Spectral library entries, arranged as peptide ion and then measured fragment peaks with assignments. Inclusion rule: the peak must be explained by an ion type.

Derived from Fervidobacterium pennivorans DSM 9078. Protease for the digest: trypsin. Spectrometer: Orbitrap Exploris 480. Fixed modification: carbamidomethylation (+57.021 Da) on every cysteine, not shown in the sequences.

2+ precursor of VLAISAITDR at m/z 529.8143
157.133 ... 14 (internal-LA-CO); 175.119 ... 30 (y1+); 185.128 ... 16 (internal-LA); 185.165 ... 83 (a2+); 213.159 ... 65 (b2+); 284.197 ... 32 (b3+); 575.312 ... 11 (y5+); 662.346 ... 66 (y6+);
775.430 ... 40 (y7+); 846.463 ... 100 (y8+); 959.554 ... 21 (y9+)
Reliability: 0.99